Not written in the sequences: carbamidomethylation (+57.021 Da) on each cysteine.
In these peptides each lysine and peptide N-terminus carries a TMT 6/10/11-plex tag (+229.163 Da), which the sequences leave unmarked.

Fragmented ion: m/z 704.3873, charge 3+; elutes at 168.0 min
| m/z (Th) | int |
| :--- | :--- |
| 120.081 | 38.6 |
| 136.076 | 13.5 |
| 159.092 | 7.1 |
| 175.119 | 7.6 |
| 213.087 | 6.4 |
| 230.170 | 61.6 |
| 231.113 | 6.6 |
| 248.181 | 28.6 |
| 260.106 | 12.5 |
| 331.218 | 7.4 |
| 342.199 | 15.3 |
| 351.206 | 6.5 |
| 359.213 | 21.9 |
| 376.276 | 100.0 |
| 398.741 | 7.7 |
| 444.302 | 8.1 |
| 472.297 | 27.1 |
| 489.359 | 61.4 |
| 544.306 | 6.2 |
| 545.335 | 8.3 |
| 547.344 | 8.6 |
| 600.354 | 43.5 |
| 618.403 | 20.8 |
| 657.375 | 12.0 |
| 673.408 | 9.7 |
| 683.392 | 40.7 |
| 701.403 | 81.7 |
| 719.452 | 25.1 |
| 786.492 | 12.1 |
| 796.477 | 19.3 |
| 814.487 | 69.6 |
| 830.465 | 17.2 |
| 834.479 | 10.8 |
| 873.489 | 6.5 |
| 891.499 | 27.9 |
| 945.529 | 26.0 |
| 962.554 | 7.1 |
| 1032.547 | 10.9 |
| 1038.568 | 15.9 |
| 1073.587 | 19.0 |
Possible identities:
1) EIQTLMQFGDTEIK	0.99
Modified residues: only the fixed ones
Chemical formula: C88[13C]8H157N19[15N]2O29S
Theoretical neutral mass: 2110.1386 Da
Error: +0.7 ppm
Neutral mass: 2110.140 Da
Fragment matches: 120.081 = F immonium, 230.170 = cleaved tag, 260.106 = MQ internal, 331.218 = a1, 359.213 = b1, 376.276 = y1, 444.302 = a2, 472.297 = b2, 489.359 = y2, 600.354 = b3, 618.403 = y3, 673.408 = a4, 683.392 = b4-H2O, 701.403 = b4, 719.452 = y4, 786.492 = a5, 796.477 = b5-H2O, 814.487 = b5, 834.479 = y5, 873.489 = y6-H2O, 891.499 = y6, 945.529 = b6, 1038.568 = y7, 1073.587 = b7

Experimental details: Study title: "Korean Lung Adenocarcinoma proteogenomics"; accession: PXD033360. Sample organism: Homo sapiens. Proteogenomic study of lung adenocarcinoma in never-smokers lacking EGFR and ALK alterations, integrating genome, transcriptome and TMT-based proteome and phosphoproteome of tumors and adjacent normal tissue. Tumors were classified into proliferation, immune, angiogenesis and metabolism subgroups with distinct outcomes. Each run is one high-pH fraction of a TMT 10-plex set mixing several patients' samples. Experimental condition: material: lung tissue; clinical group: never-smoker lung adenocarcinoma without EGFR or ALK alteration; extract: tryptic peptides, high-pH reversed-phase fraction, global proteome; fraction: 20. Digestion was done with trypsin. Fragment spectra were generated by HCD and measured on Q Exactive.